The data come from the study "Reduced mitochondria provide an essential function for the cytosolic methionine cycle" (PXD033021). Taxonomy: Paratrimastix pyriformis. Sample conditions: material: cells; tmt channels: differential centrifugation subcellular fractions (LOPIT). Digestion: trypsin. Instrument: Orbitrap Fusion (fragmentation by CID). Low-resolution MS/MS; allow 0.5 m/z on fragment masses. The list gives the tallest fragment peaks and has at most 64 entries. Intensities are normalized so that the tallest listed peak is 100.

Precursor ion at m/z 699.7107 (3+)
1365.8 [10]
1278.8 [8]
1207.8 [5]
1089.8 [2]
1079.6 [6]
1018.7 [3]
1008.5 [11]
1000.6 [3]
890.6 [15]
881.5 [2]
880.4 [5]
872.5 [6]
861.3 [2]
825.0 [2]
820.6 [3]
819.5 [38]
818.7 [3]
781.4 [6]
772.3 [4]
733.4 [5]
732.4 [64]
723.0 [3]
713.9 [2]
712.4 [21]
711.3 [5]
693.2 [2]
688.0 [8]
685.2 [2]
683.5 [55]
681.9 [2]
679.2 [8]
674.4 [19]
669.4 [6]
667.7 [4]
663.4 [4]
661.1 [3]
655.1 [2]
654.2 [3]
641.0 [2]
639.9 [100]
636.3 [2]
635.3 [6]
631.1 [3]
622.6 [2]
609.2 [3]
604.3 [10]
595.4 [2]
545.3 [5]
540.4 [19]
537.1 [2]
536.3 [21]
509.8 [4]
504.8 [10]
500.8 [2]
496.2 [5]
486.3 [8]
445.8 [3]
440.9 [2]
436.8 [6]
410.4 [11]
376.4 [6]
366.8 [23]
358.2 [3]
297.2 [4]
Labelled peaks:
358.2,b1
366.8,y4(2+)
376.4,y1
410.4,y5(2+)
445.8,y6(2+)
486.3,b2
504.8,b7(2+)
509.8,y7(2+)
536.3,y2
537.1,y2 isotope
540.4,b8(2+)
545.3,y8(2+)
595.4,b9-H2O(2+)
604.3,b9(2+)
635.3,y3
636.3,y3 isotope
639.9,b10(2+)
674.4,b11-H2O(2+)
683.5,b11(2+)
712.4,b4
723.0,b12-H2O(2+)
732.4,y4
733.4,y4 isotope
819.5,y5
820.6,y5 isotope
872.5,y6-H2O
880.4,b6
881.5,b6 isotope
890.6,y6
1000.6,y7-H2O
1008.5,b7
1018.7,y7
1079.6,b8
1089.8,y8
1207.8,b9
1278.8,b10
1365.8,b11
Peptide call: [TMT6plex]-QQPQ[Deamidated]PAQAQASPVC[Carbamidomethyl]K[TMT6plex], very likely, 85%; else [TMT6plex]-Q[Deamidated]QPQPAQAQASPVC[Carbamidomethyl]K[TMT6plex], long shot, 5%; else [TMT6plex]-QQ[Deamidated]PQPAQAQASPVC[Carbamidomethyl]K[TMT6plex], long shot, 5%
Localization is not certain.
Formula: C84[13C]8H151N23[15N]2O28S; Theoretical neutral mass: 2096.1090 Da; Matched intensity: 85%; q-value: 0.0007; Taxon: Paratrimastix pyriformis; Order taken from the database: P3-Q4, P5-A6